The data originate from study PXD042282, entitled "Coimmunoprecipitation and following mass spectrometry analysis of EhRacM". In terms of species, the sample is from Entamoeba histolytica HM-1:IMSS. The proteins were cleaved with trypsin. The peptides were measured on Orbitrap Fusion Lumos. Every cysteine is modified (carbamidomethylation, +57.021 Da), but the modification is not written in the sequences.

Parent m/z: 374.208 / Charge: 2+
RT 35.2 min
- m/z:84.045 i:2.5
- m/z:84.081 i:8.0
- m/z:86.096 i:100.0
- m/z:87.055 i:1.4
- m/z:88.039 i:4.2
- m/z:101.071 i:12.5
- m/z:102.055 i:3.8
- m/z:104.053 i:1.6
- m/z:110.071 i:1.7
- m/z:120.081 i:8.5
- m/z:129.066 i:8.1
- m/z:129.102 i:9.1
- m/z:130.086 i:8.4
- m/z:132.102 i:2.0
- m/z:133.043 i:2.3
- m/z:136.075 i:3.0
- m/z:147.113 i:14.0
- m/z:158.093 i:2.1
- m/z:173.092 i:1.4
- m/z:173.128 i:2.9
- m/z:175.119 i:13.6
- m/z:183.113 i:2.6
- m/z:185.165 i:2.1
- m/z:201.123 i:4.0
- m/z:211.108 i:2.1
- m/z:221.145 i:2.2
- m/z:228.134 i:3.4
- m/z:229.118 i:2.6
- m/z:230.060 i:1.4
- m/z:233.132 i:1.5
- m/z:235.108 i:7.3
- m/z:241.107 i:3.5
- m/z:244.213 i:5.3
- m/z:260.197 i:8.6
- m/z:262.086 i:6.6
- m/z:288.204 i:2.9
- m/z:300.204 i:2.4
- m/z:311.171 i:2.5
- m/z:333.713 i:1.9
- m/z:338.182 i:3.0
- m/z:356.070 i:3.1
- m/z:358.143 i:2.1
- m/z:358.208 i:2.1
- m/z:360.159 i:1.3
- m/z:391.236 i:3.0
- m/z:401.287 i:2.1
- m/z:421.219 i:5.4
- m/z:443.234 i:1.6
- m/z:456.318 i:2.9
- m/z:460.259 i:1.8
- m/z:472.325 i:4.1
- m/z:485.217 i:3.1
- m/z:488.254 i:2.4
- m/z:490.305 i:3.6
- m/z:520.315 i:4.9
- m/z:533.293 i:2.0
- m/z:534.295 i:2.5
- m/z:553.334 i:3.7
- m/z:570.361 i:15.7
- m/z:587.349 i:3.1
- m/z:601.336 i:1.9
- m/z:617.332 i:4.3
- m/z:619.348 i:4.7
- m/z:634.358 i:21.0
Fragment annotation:
m/z 84.05: Imm-E-H2O
m/z 84.08: Imm-K-NH3
m/z 86.10: Imm-L/I
m/z 101.07: a2
m/z 102.06: Imm-E
m/z 104.05: Imm-M
m/z 129.07: b2
m/z 129.10: y1-H2O
m/z 130.09: y1-NH3
m/z 147.11: y1
m/z 201.12: internal EV-CO
m/z 211.11: internal EV-H2O
m/z 229.12: internal EV
m/z 260.20: y2
m/z 360.16: internal EVM
m/z 391.24: y3
m/z 490.31: y4
m/z 601.34: y5-H2O
m/z 619.35: y5
ID: GAEVMLK - 99%
Modifications: none
Elemental formula: C32H58N8O10S
Theoretical neutral mass: 746.3997 Da
Bond coverage: 5 of 6
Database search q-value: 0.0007
Source protein: Actin-related protein 2 (EHI_111050, C4M5I6)
Measured neutral mass: 746.401 Da
Residues whose order the peaks leave open: G1-A2